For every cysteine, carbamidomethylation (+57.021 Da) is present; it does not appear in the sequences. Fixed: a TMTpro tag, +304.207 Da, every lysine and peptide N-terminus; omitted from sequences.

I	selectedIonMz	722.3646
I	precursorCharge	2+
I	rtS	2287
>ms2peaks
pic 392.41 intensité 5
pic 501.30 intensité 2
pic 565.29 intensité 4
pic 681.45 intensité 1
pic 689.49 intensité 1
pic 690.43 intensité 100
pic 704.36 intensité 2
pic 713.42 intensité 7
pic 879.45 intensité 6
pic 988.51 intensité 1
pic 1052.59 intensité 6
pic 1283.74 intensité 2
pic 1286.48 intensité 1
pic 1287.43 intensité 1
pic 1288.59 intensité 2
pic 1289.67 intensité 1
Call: SPGAFDM(ox)SGVR
Estimated confidence: possible
Also possible: none
Precursor neutral mass: 1442.715 Da
Peak labels: b1 at 392.41, y5 at 565.29, precursor-H2O++ at 713.42, b6 at 879.45, y10 at 1052.59

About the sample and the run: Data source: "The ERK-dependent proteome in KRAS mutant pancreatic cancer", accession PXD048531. Sample source (organism): Homo sapiens. The study maps ERK-dependent protein and phosphosite changes in KRAS mutant pancreatic cancer cell lines treated with the selective ERK1/2 inhibitor SCH772984 or DMSO for 1 and 24 h. Each cell line forms one TMTpro 16-plex set (quadruplicates per condition and time), fractionated by high-pH reversed phase and analysed for global proteome and Fe-NTA/TiO2-enriched phosphoproteome. Sample details: material: cultured cells; health: pancreatic ductal adenocarcinoma (KRAS mutant); extract: total peptides (global proteome); multiplexed conditions: SCH772984 1 uM vs vehicle (DMSO), 1 h and 24 h; fraction: 15. Digested with trypsin. Instrument and fragmentation method: Orbitrap Fusion Lumos, CID. Expect fragment mass errors of up to 0.5 m/z.